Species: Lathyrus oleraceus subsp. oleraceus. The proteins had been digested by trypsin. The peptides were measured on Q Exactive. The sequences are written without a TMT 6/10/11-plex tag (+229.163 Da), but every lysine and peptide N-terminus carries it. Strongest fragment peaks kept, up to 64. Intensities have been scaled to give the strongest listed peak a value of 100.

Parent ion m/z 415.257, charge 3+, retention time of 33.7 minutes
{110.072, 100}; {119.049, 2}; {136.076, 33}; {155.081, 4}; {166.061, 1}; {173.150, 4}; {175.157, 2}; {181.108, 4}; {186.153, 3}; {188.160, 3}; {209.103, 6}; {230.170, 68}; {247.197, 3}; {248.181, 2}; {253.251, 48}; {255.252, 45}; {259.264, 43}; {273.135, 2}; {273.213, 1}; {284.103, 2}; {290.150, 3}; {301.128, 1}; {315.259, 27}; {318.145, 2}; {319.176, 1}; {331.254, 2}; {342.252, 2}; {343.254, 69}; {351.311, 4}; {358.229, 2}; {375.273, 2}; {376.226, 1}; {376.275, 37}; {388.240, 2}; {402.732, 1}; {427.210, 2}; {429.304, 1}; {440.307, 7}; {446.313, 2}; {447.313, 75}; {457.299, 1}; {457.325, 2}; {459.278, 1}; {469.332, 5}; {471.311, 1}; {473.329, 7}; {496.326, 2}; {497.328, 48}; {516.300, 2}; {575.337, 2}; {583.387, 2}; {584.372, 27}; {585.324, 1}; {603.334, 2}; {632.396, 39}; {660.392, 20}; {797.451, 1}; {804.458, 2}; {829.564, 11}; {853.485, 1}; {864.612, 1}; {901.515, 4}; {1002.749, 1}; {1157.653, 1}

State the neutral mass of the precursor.
Using (m/z − 1.00728) × 3, the mass is 1242.749 Da.

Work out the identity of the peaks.
376.275: y1 +K
447.313: y2 +A
584.372: y3 +H
804.458: y5 +GY
402.732: y5++
901.515: y6 +P
343.254: b1 +L
440.307: b2 +P
497.328: b3 +G
660.392: b4 +Y
797.451: b5 +H
429.304: y2-H2O
315.259: a1
469.332: a3
632.396: a4
155.081: PG internal
181.108: HA-CO internal
209.103: HA internal
273.135: YH-CO internal
301.128: YH internal
318.145: PGY internal
110.072: Imm-H
136.076: Imm-Y
230.170: cleaved tag

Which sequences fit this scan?
#1 LPGYHAK | confident

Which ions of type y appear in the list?
y1, y2, y3, y5 and y6.

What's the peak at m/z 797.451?
The peak at m/z 797.451 belongs to b5, i.e. the first 5 residues (LPGYH), charge 1+.

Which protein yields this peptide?
Dehydrin (KIW84_050139, A0A9D5AE83, Pisum sativum), residues 192 to 198 (other genes whose proteins hold it: 2).

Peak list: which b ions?
b1, b2, b3, b4 and b5.